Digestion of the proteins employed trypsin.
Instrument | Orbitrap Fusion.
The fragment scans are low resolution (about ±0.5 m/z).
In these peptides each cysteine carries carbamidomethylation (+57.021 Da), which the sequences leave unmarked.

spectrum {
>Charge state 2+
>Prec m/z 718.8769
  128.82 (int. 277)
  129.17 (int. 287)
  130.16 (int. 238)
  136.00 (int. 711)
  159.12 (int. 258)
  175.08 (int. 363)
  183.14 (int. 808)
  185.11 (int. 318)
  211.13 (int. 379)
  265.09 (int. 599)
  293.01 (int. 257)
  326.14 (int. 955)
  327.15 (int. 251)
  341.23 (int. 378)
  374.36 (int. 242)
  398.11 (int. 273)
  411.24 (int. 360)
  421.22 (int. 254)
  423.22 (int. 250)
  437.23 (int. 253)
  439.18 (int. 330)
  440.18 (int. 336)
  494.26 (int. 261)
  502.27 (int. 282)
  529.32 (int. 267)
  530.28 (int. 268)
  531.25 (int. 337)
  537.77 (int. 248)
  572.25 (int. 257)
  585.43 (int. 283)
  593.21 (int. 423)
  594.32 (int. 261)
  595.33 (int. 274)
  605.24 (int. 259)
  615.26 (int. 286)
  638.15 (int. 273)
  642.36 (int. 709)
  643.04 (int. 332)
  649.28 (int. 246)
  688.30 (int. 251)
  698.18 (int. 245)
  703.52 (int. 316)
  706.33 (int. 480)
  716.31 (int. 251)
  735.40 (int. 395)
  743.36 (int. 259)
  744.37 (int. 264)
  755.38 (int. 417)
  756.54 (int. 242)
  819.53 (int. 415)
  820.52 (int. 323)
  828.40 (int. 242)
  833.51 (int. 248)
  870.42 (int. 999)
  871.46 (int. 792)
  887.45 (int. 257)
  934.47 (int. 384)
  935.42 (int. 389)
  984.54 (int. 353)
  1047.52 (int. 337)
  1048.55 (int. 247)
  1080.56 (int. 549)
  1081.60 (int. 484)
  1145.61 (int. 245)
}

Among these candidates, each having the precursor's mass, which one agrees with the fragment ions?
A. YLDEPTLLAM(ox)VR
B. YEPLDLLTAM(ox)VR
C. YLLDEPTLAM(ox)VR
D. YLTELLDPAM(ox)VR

YEPLDLLTAM(ox)VR, candidate B.

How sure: 0.99
Peak annotations: 175.08 [y1] | 265.09 [a2] | 293.01 [b2] | 421.22 [y3] | 593.21 [y5] | 688.30 [y6-H2O] | 706.33 [y6] | 819.53 [y7] | 934.47 [y8] | 1047.52 [y9] | 1048.55 [y9 iso1] | 1145.61 [b10-H2O]